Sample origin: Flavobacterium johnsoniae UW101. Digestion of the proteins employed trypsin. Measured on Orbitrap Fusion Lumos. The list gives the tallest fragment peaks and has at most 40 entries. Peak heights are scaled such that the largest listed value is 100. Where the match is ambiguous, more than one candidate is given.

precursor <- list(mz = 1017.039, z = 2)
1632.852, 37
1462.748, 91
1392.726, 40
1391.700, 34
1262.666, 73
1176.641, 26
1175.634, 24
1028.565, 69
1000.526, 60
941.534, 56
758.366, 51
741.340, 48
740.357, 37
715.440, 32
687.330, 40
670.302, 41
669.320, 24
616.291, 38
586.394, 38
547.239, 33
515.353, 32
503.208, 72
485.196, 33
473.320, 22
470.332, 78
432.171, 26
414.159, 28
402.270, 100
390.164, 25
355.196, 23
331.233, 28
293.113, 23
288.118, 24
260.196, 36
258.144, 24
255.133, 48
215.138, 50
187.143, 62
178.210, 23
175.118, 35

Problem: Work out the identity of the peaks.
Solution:
| m/z | ion |
|---|---|
| 175.118 | y1 |
| 187.143 | a2 |
| 215.138 | b2 |
| 258.144 | int SGI |
| 288.118 | int AES |
| 473.320 | y4 |
| 586.394 | y5 |
| 715.440 | y6 |
| 941.534 | y8 |
| 1028.565 | y9 |
| 1175.634 | y10 |
| 1176.641 | y10 M+1 |
| 1262.666 | y11 |
| 1391.700 | y12 |
| 1462.748 | y13 |
| 1632.852 | y15 |

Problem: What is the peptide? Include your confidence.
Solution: TIVSGIAESFSPEEIIGKR
Conf.: 99%
Other candidates: none found

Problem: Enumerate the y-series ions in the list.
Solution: y1, y4, y5, y6, y8, y9, y10, y11, y12, y13 and y15.

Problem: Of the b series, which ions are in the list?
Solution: b2.

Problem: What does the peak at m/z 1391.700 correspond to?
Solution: At m/z 1391.700 the ion is y12, which denotes the last 12 residues (ESFSPEEIIGKR), charge 1+.